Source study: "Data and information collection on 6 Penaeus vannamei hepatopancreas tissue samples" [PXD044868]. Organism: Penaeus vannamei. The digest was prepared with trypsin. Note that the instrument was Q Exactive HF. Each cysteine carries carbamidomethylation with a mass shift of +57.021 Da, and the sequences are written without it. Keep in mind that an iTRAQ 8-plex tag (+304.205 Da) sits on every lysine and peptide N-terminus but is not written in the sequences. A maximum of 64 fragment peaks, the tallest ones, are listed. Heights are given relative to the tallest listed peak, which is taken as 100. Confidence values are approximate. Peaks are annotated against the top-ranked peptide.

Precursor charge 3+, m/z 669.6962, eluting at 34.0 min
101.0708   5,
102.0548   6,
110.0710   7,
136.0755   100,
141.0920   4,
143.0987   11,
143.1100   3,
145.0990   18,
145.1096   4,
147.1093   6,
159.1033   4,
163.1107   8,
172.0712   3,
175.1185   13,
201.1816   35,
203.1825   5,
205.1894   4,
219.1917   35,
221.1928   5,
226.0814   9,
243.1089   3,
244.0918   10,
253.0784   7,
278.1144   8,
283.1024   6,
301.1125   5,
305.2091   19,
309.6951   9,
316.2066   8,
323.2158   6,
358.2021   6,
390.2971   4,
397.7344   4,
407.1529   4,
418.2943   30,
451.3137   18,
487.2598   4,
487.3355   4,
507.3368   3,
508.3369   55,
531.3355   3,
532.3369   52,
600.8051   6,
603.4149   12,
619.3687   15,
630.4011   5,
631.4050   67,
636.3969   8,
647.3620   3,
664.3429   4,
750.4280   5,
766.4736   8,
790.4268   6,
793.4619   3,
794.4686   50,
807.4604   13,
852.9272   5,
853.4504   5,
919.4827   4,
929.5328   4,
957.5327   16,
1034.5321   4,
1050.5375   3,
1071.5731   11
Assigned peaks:
m/z 101.0708: imm(Q)
m/z 102.0548: imm(E)
m/z 136.0755: imm(Y)
m/z 172.0712: GN internal
m/z 226.0814: NE-H2O internal
m/z 243.1089: NQ internal
m/z 244.0918: NE internal
m/z 278.1144: YN internal
m/z 283.1024: NEG-H2O internal
m/z 301.1125: NEG internal
m/z 305.2091: tag ion
m/z 390.2971: a1
m/z 407.1529: YNE internal
m/z 418.2943: b1
m/z 451.3137: y1
m/z 508.3369: y2
m/z 532.3369: b2
m/z 603.4149: a3
m/z 619.3687: y3-NH3
m/z 631.4050: b3
m/z 636.3969: y3
m/z 750.4280: y4
m/z 766.4736: a4
m/z 790.4268: y5-NH3
m/z 794.4686: b4
m/z 807.4604: y5
m/z 919.4827: y6-NH3
m/z 929.5328: a5
m/z 957.5327: b5
m/z 1050.5375: y7
m/z 1071.5731: b6
Top candidate: INVYYNEGNQGK
Estimated confidence: 0.99
Next best: n/a
Monoisotopic mass: 2006.0683 Da | Precursor mass error: -0.7 ppm | Explained intensity: 69% | Bond coverage: 11 of 11 | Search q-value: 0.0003 | Measured neutral mass: 2006.067 Da